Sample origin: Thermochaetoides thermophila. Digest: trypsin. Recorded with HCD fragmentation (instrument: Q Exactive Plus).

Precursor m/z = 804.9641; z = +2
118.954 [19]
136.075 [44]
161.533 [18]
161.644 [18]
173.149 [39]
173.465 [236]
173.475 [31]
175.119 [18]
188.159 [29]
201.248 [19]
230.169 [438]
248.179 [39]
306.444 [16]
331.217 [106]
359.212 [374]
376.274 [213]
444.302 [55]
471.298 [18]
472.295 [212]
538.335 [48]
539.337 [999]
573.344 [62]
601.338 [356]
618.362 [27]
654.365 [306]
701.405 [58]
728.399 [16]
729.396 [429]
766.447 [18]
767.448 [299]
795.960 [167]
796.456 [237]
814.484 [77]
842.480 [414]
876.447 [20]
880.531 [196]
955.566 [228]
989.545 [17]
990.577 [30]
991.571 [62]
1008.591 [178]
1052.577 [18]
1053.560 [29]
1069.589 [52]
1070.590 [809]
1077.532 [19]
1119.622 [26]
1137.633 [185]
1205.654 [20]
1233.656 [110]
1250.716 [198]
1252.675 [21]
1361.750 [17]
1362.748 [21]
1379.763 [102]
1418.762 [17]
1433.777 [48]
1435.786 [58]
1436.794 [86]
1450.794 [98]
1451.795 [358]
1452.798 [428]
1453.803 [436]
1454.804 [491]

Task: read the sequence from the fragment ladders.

The precursor at m/z 804.9641 with charge 2+ has a neutral mass of 1607.914 Da.

The y-ion series, read from the C-terminus, with a start of 19.018 (water plus a proton):
y1 376.274: +357.256 = K(+229.16)
y2 539.337: +163.063 = Y
y3 654.365: +115.028 = D
y4 767.448: +113.083 = L/I
y5 880.531: +113.083 = L/I
y6 1008.591: +128.060 = Q
y7 1137.633: +129.042 = E
y8 1250.716: +113.083 = L/I
Remainder from the last y ion to MH+: 358.20 = E with the terminal +229.16

Beginning at a proton (1.007), read the b ions from the N-terminus:
b1 359.212: +358.205 = E with the terminal +229.16
b2 472.295: +113.083 = L/I
b3 601.338: +129.043 = E
b4 729.396: +128.058 = Q
b5 842.480: +113.084 = L/I
b6 955.566: +113.086 = L/I
b7 1070.590: +115.024 = D
b8 1233.656: +163.066 = Y
Last b -> MH+ - H2O (whole peptide): 357.25 = K(+229.16)

Calculated mass 1607.918 Da; matched peptide [TMT6plex]-ELEQLLDYK[TMT6plex]. The ladders do not distinguish L from I.

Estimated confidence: 99%
Assignments:
* 539.337 = y2
* 1070.590 = b7
* 230.169 = whole tag
* 729.396 = b4
* 842.480 = b5
* 359.212 = b1
* 601.338 = b3
* 654.365 = y3
* 767.448 = y4
* 796.456 = prec-NH3^2+
* 955.566 = b6
* 376.274 = y1
* 472.295 = b2
* 1250.716 = y8
* 880.531 = y5
* 1137.633 = y7
* 1008.591 = y6
* 795.960 = prec-H2O^2+
* 1233.656 = b8
* 331.217 = a1
* 814.484 = a5
* 991.571 = y6-NH3
* 573.344 = a3
* 701.405 = a4
* 444.302 = a2
* 136.075 = immonium Y
* 990.577 = y6-H2O
* 1053.560 = b7-NH3
* 1119.622 = y7-H2O
* 1205.654 = a8
* 1052.577 = b7-H2O